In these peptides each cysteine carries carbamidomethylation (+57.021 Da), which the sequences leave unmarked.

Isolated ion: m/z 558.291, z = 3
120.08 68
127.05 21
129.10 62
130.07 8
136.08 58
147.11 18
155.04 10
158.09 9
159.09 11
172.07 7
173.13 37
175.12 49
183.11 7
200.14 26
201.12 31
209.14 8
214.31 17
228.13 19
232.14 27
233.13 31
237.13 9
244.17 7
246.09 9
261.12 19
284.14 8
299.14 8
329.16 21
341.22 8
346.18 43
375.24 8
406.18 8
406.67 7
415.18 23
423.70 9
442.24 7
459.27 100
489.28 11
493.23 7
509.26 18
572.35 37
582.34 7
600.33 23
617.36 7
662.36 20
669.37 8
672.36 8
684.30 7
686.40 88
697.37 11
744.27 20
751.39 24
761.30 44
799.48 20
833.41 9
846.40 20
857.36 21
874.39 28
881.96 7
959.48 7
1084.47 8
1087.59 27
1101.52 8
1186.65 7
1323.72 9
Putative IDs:
1. GNGTCRDIINILNGR [near certain, 99%]
Elemental formula: C67H117N25O23S | Theoretical neutral mass: 1671.8475 Da | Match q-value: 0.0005 | From protein: Uncharacterized protein (DPMN_037781, A0A9D4ME16) | Taxon: Dreissena polymorpha | Measured neutral mass: 1671.851 Da | Stretches of unproven order: G1-N2, G3-T4, C5-D7
Peaks accounted for: b2-NH3 155.04 | y1-NH3 158.09 | b2 172.07 | y1 175.12 | internal IN-CO 200.14 | internal IN 228.13 | y2 232.14 | y3-NH3 329.16 | internal IIN 341.22 | y3 346.18 | y4-NH3 442.24 | y4 459.27 | y5 572.35 | y6-NH3 669.37 | y11 2+ 672.36 | y6 686.40 | b7-NH3 744.27 | y13 2+ 751.39 | b7 761.30 | y7 799.48 | b8-NH3 857.36 | b8 874.39 | b10-NH3 1084.47 | b10 1101.52

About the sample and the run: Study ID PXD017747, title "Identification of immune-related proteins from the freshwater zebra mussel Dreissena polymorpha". The sample was taken from Dreissena polymorpha. Digestion protease: trypsin. Data acquired on Q Exactive HF.